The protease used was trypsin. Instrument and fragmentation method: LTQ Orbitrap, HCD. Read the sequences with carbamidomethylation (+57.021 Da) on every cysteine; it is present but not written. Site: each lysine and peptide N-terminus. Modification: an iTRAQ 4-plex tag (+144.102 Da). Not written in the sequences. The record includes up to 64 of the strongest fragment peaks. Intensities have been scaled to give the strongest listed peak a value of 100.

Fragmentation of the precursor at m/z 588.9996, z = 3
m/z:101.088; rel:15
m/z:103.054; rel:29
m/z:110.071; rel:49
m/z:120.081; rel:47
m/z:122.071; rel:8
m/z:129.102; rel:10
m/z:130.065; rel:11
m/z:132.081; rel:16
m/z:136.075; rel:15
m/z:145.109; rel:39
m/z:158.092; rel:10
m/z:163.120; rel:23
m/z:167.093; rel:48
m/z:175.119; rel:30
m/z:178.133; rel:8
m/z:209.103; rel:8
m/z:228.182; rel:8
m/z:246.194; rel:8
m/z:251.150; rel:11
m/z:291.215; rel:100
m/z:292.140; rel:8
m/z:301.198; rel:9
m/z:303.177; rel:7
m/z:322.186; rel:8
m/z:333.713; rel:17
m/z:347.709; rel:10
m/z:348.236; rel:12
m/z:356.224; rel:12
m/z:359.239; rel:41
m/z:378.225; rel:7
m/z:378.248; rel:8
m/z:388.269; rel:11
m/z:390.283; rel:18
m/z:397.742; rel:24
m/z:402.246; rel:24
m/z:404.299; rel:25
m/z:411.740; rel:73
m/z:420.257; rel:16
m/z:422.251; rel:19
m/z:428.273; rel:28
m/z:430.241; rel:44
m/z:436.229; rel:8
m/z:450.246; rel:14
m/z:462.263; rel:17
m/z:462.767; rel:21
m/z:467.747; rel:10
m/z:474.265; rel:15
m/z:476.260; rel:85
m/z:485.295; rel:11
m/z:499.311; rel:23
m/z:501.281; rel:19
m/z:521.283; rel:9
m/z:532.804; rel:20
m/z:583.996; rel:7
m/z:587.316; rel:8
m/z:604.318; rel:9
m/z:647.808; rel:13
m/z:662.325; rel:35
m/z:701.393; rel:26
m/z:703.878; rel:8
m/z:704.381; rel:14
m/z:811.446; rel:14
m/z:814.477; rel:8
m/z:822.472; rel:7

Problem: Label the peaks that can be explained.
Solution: y1 +R at 175.119; y3 +IA at 359.239; y4 +D at 474.265; y6 +IN at 701.393; y7 +L at 814.477; b3^2 +NKY at 347.709; b4 +Q at 822.472; b4^2 at 411.740; b5^2 +E at 476.260; b6^2 +L at 532.804; b9^2 +IND at 703.878; y1-NH3 at 158.092; b5-NH3^2 at 467.747; imm(Y) at 136.075; intact tag at 145.109

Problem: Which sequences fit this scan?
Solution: NKYQELINDIAR
Estimated probability: 99%

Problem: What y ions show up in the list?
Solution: y1, y3, y4, y6 and y7.

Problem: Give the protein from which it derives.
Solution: Ras GTPase-activating-like protein IQGAP1 (IQGAP1, P46940), residues 1476 to 1487.

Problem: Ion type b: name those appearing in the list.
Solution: b3, b4, b5, b6 and b9.

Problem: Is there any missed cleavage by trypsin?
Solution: 1 missed, following K2.